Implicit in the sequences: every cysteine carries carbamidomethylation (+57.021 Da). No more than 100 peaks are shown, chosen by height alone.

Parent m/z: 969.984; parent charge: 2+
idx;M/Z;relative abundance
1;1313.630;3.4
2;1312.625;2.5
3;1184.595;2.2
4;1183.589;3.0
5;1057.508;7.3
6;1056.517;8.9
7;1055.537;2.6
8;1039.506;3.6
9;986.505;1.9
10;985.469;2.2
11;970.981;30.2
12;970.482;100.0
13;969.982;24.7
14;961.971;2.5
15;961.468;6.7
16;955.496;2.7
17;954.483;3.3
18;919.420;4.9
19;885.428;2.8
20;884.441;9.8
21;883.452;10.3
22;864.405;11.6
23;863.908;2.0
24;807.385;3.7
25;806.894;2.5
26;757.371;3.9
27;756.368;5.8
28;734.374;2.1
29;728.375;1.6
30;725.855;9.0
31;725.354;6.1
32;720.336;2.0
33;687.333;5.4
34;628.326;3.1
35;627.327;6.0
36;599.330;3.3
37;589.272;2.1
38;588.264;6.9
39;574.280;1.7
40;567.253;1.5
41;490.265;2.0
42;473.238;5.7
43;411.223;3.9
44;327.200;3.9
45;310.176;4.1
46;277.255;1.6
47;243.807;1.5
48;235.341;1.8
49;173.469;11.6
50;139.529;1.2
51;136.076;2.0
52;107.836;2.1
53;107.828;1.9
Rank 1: LVNYHEQTAPVVDYYK (prob. 0.99)
Modifications: none; Elemental formula: C90H131N21O27; Monoisotopic mass: 1937.9523 Da; Explained intensity: 42%; Species: Schizosaccharomyces japonicus; Measured neutral mass: 1937.953 Da
Assigned peaks:
m/z 136.076: imm Y
m/z 310.176: y2
m/z 327.200: b3
m/z 411.223: int. PVVD
m/z 473.238: y3
m/z 490.265: b4
m/z 588.264: y4
m/z 589.272: y4 M+1
m/z 599.330: a5
m/z 627.327: b5
m/z 628.326: b5 M+1
m/z 687.333: y5
m/z 725.354: y12(2+)
m/z 725.855: y12(2+) M+1
m/z 728.375: a6
m/z 756.368: b6
m/z 757.371: b6 M+1
m/z 806.894: y13(2+)
m/z 863.908: y14(2+)
m/z 883.452: y7
m/z 954.483: y8
m/z 961.468: prec-NH3(2+)
m/z 961.971: prec-NH3(2+) M+1
m/z 969.982: prec(2+)
m/z 985.469: b8
m/z 1055.537: y9
m/z 1056.517: b9
m/z 1183.589: y10
m/z 1184.595: y10 M+1
m/z 1312.625: y11
m/z 1313.630: y11 M+1

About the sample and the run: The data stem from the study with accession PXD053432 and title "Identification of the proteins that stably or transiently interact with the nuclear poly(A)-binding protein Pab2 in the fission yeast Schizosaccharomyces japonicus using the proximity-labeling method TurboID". The sample was taken from Schizosaccharomyces japonicus. The sample: material: vegetative cells; genotype: Pab2-TurboID fusion; treatment: bait: Pab2-TurboID proximity labeling; extract: streptavidin enrichment of biotinylated proteins. Protease used: trypsin. The peptide ions were fragmented by HCD; the mass spectrometer was Orbitrap Fusion.